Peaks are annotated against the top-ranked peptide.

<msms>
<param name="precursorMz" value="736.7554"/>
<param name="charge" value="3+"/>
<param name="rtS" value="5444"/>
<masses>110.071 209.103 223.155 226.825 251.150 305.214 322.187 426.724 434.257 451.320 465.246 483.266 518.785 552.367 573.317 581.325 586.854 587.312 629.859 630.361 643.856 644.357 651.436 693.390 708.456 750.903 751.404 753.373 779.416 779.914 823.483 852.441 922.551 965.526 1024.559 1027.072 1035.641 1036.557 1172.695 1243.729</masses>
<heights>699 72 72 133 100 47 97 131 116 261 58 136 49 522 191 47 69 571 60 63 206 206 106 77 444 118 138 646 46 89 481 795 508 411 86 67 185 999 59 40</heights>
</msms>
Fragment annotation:
mz,ion
1036.557,b7
852.441,b5
110.071,imm H
753.373,b4
587.312,b8(2+)
552.367,y2
922.551,y6
823.483,y5
708.456,y4
965.526,b6
451.320,y1
644.357,b9(2+) iso1
643.856,b9(2+)
1035.641,y7
751.404,b11(2+) iso1
750.903,b11(2+)
434.257,b1
651.436,y3
251.150,int. HL
322.187,int. IAH
693.390,b10(2+)
223.155,int. HL-CO
209.103,int. AH
586.854,y8(2+)
1172.695,y8
465.246,int. HLVD
581.325,b2
305.214,intact tag
779.416,b12(2+)
1243.729,y9
Interpretation: [TMTpro]-EFGDVIAHLVDGVTK[TMTpro]
Estimated probability: 0.99
Alternative assignments: none close
Modified residues: a TMTpro tag on the N-terminus and a TMTpro tag on K15
Calculated mass: 2207.2447 Da
Precursor mass error: -0.2 ppm
Intensity explained: 89%
Bond coverage: 13 of 14
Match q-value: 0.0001
Protein: GTP pyrophosphokinase (Bd1570, Q6MMQ6)
Position in protein: 102-116
Taxon: Bdellovibrio bacteriovorus
Precursor neutral mass: 2207.244 Da
Residues whose order the peaks leave open: G3-D4

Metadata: Sample species: Bdellovibrio bacteriovorus HD100. The protein sample was treated with trypsin for digestion. Tandem mass spectra were obtained on Orbitrap Fusion Lumos.